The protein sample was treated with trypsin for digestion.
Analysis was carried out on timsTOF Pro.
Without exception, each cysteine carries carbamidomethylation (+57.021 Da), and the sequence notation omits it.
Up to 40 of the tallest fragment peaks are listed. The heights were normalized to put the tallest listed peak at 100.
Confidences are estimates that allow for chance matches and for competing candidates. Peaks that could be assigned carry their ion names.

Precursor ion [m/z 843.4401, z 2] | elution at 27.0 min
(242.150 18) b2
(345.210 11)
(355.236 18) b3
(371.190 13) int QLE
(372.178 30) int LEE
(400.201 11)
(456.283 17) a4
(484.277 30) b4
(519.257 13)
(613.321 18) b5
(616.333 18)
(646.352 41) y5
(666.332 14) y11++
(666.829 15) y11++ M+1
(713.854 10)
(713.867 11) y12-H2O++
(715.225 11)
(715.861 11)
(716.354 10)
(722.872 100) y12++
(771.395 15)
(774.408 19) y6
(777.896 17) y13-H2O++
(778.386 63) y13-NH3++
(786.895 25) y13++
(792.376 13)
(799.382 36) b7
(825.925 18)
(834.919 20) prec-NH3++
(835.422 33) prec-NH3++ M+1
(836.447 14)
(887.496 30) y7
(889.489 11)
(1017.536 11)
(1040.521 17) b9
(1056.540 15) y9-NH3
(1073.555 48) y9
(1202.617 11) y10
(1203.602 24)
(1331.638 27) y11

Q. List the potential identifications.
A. IQLEEGELQKENQK
How sure: 99%

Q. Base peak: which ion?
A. m/z 722.872 represents y12++, namely the last 12 residues (LEEGELQKENQK), charge 2+.

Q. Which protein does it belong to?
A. Tetratricopeptide repeat protein 21B (EDS130_LOCUS2745, A0A813Q159, Adineta ricciae), residues 877 to 890; the same sequence is also encoded elsewhere (other genes: 3).

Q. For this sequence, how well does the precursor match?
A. The calculated m/z comes out at 843.4389, for an error of +1.5 ppm.